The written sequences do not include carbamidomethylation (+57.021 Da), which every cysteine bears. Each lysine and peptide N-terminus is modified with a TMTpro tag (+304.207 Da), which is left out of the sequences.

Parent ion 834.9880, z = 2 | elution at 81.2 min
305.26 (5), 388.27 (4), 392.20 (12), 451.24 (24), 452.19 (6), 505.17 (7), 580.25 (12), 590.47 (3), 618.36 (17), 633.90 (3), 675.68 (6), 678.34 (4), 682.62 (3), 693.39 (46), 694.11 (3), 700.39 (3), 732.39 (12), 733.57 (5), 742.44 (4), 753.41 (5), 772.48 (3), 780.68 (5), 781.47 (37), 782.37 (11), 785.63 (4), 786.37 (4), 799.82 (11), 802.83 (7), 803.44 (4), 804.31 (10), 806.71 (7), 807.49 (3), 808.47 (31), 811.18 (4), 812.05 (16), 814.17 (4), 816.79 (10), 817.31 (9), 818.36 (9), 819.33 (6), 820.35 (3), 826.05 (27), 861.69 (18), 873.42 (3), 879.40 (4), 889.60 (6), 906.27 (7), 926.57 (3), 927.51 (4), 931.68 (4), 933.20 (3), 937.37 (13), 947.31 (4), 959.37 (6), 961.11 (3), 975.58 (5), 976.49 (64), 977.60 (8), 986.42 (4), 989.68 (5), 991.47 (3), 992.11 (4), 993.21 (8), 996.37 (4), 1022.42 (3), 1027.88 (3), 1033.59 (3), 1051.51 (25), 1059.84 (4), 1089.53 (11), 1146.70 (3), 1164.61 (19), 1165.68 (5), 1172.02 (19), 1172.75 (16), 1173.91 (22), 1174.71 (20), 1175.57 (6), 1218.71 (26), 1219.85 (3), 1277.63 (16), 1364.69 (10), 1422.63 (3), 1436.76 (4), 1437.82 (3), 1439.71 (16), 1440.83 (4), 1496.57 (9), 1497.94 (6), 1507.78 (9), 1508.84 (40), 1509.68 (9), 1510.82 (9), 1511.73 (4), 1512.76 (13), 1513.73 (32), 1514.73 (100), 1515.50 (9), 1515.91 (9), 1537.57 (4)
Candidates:
1) SLLNEDLEK - very strong
Elemental formula: C61[13C]14H127N13[15N]4O24 | Calculated mass: 1667.9591 Da | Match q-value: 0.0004 | From protein: Protein kinase C and casein kinase substrate in neurons protein 1 (Pacsin1, Q61644) | Protein positions: 101-109 | Measured neutral mass: 1667.961 Da | Termini: one end was not made by the enzyme
Interpreted peaks:
m/z 392.20: b1
m/z 451.24: y1
m/z 452.19: y1 iso1
m/z 580.25: y2
m/z 590.47: a3
m/z 618.36: b3
m/z 693.39: y3
m/z 732.39: b4
m/z 733.57: b4 iso1
m/z 808.47: y4
m/z 826.05: precursor-H2O²⁺
m/z 937.37: y5
m/z 959.37: b6-NH3
m/z 976.49: b6
m/z 977.60: b6 iso1
m/z 1033.59: y6-H2O
m/z 1051.51: y6
m/z 1089.53: b7
m/z 1164.61: y7
m/z 1165.68: y7 iso1
m/z 1218.71: b8
m/z 1219.85: b8 iso1
m/z 1277.63: y8

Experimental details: The sample is from Mus musculus. Recorded for this sample: material: retina; mixed conditions: nine mouse strains at 4, 12 and 18 months, both sexes, plus pooled carrier channel. Protease for the digest: trypsin. Setup: Orbitrap Eclipse, CID. MS2 resolution: low (0.5 m/z tolerance).